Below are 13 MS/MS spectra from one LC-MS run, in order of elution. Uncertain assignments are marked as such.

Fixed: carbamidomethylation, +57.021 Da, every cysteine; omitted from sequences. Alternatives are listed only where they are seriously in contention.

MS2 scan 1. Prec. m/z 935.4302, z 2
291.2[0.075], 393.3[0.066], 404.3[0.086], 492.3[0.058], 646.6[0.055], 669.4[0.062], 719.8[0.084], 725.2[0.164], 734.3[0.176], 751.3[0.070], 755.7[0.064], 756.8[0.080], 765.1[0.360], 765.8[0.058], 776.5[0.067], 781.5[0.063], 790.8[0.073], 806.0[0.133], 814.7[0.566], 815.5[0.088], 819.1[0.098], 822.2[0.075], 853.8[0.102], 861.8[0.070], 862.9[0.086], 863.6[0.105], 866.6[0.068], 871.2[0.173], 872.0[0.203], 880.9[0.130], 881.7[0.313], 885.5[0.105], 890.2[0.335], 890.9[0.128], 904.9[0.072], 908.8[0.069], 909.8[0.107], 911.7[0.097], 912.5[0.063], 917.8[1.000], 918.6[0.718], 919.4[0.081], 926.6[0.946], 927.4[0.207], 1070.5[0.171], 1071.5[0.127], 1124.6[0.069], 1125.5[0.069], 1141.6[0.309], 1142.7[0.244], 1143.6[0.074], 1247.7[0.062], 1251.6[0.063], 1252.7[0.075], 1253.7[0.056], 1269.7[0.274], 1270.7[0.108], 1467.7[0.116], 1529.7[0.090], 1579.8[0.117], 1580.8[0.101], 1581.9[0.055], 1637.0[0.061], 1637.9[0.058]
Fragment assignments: none
Possible peptides: unassigned

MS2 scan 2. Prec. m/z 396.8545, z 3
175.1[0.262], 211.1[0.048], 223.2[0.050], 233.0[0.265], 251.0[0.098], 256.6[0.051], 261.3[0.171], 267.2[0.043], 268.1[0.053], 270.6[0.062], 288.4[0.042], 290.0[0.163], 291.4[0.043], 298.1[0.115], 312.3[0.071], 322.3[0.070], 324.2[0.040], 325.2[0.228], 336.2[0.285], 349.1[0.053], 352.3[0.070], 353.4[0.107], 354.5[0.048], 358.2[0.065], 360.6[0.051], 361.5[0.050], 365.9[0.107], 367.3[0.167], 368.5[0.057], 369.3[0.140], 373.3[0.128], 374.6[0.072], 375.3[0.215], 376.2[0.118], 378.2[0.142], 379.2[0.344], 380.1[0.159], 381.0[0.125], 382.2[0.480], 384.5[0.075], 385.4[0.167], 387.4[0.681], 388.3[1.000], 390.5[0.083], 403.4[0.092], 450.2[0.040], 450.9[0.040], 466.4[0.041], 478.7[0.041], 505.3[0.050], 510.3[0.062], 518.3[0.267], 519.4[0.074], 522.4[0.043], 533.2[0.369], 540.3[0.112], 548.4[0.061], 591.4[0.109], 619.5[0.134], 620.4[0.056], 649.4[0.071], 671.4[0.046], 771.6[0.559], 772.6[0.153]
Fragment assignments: y1+ at 175.1 | y2+ at 290.0 | y3+ at 403.4 | y4+ at 518.3 | y5+ at 649.4 | y5++ at 325.2 | y6++ at 390.5 | b5+ at 540.3 | b5++ at 270.6 | b6+ at 671.4 | b6++ at 336.2 | b8++ at 450.2 | a3+ at 268.1 | y4+ 13C at 519.4
Possible peptides:
* AHSLMMDLDR, 85%
Monoisotopic mass: 1187.5427 Da | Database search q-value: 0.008 | Protein's organism: Trypanosoma brucei | Order not shown by the fragments: A1-L4

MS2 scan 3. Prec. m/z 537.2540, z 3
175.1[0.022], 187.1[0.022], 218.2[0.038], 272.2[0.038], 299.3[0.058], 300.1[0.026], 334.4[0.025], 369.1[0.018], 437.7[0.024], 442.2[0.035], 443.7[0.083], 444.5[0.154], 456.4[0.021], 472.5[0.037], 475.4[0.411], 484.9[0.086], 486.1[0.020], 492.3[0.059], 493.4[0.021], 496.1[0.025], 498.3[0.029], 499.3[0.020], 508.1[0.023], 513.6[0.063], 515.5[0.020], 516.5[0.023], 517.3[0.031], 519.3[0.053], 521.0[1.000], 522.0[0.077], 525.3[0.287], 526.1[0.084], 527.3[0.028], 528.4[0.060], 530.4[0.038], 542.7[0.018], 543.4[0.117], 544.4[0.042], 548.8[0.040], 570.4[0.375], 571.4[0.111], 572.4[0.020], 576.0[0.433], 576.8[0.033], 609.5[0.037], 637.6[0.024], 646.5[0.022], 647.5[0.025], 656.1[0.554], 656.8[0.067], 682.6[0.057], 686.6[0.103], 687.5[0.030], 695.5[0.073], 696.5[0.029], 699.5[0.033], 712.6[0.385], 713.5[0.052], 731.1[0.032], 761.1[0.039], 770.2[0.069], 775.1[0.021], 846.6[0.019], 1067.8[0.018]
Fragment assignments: y1+ at 175.1 | y10++ at 576.0 | y11++ at 656.1 | y12++ at 712.6 | y12+++ at 475.4 | b2+ at 187.1 | b4-H2O+ at 442.2 | a3+ at 272.2
Possible peptides:
* ADLCCDALLSMGKR, 60%

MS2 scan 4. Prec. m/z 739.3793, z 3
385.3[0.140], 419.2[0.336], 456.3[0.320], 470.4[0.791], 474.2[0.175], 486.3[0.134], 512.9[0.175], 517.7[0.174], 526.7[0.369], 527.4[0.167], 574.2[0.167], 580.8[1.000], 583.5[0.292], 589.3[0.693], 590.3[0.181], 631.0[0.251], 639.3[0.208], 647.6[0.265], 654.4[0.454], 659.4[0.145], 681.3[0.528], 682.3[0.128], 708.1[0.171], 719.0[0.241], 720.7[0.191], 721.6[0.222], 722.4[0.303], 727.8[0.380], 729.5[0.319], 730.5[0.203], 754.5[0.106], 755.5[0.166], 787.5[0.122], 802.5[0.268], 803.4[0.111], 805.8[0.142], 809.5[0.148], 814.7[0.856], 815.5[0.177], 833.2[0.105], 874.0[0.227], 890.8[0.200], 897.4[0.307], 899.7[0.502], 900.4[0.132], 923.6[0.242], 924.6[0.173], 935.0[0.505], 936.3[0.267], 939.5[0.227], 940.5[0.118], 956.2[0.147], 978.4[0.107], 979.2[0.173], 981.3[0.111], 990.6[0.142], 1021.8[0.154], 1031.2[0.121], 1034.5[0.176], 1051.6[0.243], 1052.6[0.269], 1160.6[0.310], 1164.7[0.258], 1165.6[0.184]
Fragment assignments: none
Possible peptides: unassigned

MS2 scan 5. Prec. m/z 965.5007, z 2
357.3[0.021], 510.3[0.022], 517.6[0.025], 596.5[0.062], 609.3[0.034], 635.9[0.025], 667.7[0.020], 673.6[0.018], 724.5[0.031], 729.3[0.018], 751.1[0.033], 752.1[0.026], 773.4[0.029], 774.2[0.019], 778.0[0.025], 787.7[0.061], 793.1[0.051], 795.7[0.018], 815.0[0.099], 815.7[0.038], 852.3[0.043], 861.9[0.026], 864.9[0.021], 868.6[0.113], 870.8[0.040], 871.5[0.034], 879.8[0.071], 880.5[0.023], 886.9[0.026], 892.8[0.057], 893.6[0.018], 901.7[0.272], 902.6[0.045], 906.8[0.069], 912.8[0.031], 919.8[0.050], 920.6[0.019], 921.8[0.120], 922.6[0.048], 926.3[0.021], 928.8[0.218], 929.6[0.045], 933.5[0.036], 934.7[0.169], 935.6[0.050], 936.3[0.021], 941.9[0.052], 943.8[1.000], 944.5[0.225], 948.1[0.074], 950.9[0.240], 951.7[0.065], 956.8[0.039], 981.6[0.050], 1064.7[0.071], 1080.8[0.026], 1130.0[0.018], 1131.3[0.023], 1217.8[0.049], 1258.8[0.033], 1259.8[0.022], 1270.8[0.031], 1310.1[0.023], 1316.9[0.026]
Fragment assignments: none
Possible peptides: unassigned

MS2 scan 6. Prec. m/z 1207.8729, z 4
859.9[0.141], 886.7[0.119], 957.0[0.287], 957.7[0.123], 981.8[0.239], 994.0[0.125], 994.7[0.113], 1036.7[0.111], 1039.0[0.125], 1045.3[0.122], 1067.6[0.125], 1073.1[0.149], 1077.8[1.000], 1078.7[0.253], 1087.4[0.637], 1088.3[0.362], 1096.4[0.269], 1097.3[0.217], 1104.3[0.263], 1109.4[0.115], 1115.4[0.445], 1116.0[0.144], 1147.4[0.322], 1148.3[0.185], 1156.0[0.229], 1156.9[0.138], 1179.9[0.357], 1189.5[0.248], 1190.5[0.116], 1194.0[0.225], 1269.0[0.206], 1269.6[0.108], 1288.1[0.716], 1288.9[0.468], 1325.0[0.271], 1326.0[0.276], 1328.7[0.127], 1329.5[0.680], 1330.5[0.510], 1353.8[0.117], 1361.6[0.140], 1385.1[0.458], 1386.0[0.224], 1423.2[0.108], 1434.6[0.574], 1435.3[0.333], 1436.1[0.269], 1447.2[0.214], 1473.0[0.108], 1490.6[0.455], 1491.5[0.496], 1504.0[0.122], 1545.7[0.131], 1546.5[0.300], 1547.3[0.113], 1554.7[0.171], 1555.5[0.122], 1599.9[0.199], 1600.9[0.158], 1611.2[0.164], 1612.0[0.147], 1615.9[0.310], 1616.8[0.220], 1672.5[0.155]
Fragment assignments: none
Possible peptides: no reliable match

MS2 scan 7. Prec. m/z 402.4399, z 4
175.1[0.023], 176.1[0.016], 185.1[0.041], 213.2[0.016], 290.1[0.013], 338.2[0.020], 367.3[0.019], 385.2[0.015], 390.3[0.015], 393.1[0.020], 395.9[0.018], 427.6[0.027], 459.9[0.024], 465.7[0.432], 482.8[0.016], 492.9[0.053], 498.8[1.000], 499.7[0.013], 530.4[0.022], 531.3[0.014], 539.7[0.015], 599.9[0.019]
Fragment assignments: none
Possible peptides: unassigned

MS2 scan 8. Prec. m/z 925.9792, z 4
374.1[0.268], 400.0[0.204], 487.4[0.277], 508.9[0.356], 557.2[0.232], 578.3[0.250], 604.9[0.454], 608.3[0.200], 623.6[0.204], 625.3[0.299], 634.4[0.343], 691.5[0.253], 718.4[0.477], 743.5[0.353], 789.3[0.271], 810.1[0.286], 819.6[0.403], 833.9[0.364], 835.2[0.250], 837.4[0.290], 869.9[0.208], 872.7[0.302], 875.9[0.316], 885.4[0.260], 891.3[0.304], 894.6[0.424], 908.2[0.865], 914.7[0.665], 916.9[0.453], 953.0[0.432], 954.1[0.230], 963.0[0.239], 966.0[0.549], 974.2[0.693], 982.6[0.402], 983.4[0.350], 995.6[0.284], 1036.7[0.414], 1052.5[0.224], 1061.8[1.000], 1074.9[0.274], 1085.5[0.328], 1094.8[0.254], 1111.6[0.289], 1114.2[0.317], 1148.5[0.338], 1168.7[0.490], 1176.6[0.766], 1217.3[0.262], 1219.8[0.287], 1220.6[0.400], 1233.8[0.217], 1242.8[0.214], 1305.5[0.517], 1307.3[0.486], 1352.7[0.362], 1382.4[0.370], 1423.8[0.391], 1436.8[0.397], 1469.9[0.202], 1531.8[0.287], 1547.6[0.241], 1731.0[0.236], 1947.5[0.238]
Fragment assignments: none
Possible peptides: no confident match

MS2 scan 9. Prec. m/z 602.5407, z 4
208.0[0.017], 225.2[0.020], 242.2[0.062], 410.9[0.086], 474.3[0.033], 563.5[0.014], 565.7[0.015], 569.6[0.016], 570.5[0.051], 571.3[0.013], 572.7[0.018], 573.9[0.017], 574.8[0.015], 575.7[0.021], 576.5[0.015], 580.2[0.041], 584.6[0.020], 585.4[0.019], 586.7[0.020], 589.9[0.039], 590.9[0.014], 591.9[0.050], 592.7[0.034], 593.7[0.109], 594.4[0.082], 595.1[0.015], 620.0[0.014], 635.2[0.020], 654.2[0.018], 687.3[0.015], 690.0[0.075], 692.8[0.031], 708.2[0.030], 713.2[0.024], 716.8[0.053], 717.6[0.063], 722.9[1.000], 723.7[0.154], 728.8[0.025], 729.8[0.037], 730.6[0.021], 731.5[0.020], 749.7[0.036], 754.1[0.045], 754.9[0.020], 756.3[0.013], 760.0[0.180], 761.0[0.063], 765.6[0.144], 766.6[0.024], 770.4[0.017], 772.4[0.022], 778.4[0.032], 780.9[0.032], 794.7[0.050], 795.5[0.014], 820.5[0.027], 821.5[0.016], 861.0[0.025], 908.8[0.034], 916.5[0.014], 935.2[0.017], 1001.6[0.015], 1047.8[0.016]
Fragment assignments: y14++ at 690.0 | b13++ at 754.1
Possible peptides:
* NRWDLRSTAASTFATHDGSTGR, 35%

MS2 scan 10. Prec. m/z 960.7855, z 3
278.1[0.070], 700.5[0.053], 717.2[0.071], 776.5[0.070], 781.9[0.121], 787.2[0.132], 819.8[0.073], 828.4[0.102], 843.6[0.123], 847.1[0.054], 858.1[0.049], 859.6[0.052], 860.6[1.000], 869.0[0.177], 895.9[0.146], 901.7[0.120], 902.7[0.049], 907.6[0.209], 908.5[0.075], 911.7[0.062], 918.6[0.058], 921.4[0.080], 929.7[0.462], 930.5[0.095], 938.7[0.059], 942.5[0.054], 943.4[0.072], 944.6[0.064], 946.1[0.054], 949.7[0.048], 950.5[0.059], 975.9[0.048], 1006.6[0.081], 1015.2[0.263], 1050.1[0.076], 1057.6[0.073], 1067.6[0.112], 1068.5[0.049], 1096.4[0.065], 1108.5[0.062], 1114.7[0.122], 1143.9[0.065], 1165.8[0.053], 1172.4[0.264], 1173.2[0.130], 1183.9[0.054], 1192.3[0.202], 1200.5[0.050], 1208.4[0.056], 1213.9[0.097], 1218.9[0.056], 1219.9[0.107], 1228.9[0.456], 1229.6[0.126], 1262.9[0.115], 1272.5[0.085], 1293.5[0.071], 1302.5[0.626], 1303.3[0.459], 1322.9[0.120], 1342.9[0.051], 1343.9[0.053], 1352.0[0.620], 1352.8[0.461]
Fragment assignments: y2+ at 278.1 | y9+ at 1067.6 | b14++ at 787.2 | b15++ at 843.6 | b16++ at 907.6 | b19++ at 1050.1 | b20++ at 1114.7 | b21++ at 1172.4 | b21+++ at 781.9 | b22++ at 1228.9 | b23++ at 1302.5 | b24++ at 1352.0 | b24+++ at 901.7 | b22-H2O++ at 1219.9 | y9+ 13C at 1068.5
Possible peptides:
* NSAEEQGRREEGTQLQLTAEDLFVC, 90%
Monoisotopic mass: 2879.3356 Da | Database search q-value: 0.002 | Protein's organism: Trypanosoma brucei | Order not shown by the fragments: N1-Q14, L17-A19

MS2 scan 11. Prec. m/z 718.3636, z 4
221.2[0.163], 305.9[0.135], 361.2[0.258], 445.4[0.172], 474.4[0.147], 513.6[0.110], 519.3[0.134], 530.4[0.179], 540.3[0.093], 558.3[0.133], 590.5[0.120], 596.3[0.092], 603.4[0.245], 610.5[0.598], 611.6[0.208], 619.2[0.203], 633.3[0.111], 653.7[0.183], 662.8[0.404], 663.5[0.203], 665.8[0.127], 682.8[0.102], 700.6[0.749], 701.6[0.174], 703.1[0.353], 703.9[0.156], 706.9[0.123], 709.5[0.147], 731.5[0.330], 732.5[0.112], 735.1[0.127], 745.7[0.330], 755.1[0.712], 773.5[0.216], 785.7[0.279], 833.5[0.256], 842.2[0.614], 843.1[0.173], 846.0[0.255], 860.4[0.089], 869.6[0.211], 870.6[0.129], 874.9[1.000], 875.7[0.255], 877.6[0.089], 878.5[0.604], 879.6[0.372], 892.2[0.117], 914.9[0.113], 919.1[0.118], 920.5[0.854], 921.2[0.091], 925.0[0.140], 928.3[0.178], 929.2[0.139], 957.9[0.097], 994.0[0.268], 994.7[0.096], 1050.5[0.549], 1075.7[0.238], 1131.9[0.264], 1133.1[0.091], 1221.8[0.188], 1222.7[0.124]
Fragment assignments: none
Possible peptides: no confident match

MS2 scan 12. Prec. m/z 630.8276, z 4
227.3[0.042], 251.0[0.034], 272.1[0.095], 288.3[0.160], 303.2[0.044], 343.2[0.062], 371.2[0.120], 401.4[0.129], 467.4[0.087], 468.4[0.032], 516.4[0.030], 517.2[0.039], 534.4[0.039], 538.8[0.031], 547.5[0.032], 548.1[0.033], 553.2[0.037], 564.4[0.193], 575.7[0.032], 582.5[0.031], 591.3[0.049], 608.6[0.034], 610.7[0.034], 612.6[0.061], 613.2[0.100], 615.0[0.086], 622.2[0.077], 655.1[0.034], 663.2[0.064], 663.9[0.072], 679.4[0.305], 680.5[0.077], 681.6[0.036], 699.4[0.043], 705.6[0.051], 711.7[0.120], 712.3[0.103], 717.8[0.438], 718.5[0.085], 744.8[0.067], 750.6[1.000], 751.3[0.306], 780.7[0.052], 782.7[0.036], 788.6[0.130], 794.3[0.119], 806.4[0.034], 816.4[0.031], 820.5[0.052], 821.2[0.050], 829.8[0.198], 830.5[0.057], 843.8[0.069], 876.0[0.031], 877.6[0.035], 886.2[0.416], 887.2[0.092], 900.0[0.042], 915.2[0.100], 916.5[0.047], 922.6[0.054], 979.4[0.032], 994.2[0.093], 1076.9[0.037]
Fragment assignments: none
Possible peptides: not identified

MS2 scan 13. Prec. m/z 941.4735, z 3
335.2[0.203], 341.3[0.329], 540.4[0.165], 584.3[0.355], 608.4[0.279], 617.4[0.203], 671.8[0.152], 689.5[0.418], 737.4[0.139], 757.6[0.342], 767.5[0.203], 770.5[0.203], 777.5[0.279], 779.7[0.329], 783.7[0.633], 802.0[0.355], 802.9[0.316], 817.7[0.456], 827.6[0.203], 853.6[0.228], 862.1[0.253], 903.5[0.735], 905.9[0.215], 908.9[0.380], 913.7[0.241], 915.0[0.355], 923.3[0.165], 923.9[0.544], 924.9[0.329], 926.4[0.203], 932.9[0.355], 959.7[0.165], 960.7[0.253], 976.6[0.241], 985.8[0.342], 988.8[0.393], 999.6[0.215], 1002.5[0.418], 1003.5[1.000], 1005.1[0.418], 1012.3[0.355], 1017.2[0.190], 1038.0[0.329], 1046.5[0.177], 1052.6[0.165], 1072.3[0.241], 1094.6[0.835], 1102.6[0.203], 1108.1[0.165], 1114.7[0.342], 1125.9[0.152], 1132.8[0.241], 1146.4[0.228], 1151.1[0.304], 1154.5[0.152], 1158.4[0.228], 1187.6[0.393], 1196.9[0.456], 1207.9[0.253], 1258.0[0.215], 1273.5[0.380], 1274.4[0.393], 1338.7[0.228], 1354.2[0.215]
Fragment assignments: none
Possible peptides: unassigned

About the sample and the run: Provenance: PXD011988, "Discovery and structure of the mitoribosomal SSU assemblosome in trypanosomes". Sampled organism(s): Trypanosoma brucei brucei TREU927. Conditions of this sample: strain: TREU927; material: affinity-purified mitoribosomal small subunit assembly intermediate. The digestion used trypsin. What were the spectra measured on? LTQ Orbitrap Elite. The fragment scans are low resolution (about ±0.5 m/z).